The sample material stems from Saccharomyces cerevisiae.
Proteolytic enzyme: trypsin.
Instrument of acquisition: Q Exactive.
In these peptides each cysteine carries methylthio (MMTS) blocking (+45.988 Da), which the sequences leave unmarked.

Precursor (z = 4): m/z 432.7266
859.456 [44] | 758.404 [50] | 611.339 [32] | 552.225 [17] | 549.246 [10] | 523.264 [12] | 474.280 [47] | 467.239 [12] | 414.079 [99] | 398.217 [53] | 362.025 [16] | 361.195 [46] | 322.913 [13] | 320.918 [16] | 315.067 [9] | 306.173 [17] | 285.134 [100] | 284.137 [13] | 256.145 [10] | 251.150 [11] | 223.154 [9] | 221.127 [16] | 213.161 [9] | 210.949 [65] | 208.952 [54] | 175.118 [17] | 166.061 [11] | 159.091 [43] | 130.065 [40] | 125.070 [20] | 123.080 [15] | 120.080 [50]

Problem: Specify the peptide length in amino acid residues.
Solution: It has 13 residues.

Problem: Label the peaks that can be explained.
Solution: 175.118 is y1 +R; 361.195 is y2 +W; 474.280 is y3 +I; 611.339 is y4 +H; 306.173 is y4^2; 758.404 is y5 +F; 859.456 is y6 +T; 285.134 is b2 +FH; 398.217 is b3 +L; 467.239 is b4-18; 223.154 is HL-28 internal; 251.150 is HL internal; 256.145 is PW-28 internal; 284.137 is PW internal; 120.080 is Imm-F; 159.091 is Imm-W

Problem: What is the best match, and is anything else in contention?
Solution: FHLSTPWTFHIWR
Confidence in the match: 0.99

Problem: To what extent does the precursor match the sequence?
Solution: Theory gives m/z 432.7256; the error is then +2.3 ppm.